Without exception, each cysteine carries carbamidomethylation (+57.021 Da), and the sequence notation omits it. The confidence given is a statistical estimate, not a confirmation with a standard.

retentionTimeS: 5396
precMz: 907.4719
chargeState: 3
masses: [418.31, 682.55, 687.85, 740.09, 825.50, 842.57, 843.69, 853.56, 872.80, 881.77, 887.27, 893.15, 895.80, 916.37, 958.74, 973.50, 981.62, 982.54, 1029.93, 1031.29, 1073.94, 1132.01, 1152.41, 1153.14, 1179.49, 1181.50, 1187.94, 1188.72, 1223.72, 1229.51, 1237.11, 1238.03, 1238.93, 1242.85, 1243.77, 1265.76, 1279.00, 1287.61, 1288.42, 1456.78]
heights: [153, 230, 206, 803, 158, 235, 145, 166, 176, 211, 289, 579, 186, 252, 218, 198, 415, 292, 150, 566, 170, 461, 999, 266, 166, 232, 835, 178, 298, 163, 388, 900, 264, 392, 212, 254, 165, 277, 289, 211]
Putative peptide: NMNVVQRPCIEDGLLSLVLEAVTK + a sodium ion in place of a proton (+21.982 Da) (site open) [0.90]
Source protein: Uncharacterized protein (Tb11.47.0024, Q387C7)
Annotated peaks: 1152.41 b20++, 1238.03 y22++, 1187.94 b21++, 740.09 b12++, 1031.29 b18++, 1132.01 y20++, 981.62 b17++, 1242.85 y12, 1237.11 b22++, 1287.61 b23++, 842.57 b7, 1181.50 y21++, 1243.77 y12 iso1, 881.77 b15++, 1279.00 b23-H2O++ or b23-NH3++, 418.31 y4, 843.69 b7 iso1

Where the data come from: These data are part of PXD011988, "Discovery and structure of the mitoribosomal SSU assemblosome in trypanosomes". The sample originates from Trypanosoma brucei brucei TREU927. Conditions of this sample: strain: TREU927; material: affinity-purified mitoribosomal small subunit assembly intermediate. Peptides were generated by digestion with trypsin. The instrument used was LTQ Orbitrap Elite. Fragment tolerance: 0.5 m/z.